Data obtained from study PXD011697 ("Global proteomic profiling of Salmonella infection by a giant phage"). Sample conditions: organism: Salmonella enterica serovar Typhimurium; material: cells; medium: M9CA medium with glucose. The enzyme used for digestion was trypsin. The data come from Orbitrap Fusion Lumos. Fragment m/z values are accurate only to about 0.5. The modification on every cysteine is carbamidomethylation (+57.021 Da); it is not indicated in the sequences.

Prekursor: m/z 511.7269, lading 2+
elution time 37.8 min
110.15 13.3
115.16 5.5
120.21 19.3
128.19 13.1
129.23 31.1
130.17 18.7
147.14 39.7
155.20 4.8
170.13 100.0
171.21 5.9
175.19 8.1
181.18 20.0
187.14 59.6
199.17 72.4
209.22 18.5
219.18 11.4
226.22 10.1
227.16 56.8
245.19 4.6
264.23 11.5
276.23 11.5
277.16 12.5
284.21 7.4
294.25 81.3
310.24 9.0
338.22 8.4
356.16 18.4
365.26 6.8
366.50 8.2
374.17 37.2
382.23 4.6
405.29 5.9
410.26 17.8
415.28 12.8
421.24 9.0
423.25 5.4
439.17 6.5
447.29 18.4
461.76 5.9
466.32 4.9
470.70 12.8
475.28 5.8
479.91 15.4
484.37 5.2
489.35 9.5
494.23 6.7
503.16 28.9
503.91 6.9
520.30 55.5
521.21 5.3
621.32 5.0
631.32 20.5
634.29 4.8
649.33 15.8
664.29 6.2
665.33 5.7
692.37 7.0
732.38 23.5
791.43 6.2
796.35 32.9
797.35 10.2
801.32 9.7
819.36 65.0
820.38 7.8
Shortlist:
1. (+26.02)-EAM(+15.99)EPEFK (probable)
Modified residues: an acetaldehyde adduct on the N-terminus and oxidation on M3 | Precursor mass error: -3.3 ppm | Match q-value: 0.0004 | Stretches of unproven order: E1-A2
Annotation:
m/z 147.14: y1
m/z 294.25: y2
m/z 423.25: y3
m/z 520.30: y4
m/z 649.33: y5
m/z 796.35: y6
m/z 227.16: b2
m/z 374.17: b3
m/z 503.16: b4
m/z 276.23: y2-H2O
m/z 277.16: y2-NH3
m/z 405.29: y3-H2O
m/z 631.32: y5-H2O
m/z 356.16: b3-H2O
m/z 128.19: a1
m/z 199.17: a2
m/z 475.28: a4
m/z 120.21: imm F
m/z 521.21: y4 M+1
m/z 797.35: y6 M+1